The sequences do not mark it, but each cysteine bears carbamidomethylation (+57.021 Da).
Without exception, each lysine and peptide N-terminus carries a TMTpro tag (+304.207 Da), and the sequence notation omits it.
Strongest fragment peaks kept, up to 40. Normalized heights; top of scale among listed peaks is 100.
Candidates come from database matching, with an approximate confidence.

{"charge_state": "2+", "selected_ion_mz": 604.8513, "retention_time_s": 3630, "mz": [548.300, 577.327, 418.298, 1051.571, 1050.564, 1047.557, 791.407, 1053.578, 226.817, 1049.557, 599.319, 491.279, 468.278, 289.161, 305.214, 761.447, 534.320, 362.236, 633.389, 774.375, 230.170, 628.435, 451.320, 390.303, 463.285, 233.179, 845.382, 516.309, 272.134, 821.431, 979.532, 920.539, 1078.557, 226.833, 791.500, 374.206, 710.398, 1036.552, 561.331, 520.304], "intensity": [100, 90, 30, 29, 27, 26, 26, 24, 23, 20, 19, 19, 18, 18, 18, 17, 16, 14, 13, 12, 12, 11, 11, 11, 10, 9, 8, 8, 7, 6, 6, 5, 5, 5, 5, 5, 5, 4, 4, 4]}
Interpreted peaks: 272.134 y2-NH3, 289.161 y2, 305.214 intact tag, 390.303 a1, 418.298 b1, 628.435 b3, 774.375 y6-NH3, 791.407 y6, 791.500 b4, 920.539 b5
Assignment: LPIYENR
How sure: favoured
Also possible: LPLYENR (outside chance)
The sequence fits with Ile and with Leu.
Observed mass: 1207.688 Da

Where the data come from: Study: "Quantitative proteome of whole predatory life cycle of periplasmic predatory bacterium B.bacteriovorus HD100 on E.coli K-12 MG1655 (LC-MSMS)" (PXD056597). Sample organism: Bdellovibrio bacteriovorus HD100. Sample details: strain: HD100 and K-12 MG1655; material: cell pellet; genotype: wild type; medium: Ca/HEPES buffer. Protein cleavage by trypsin. The instrument used was Orbitrap Fusion Lumos.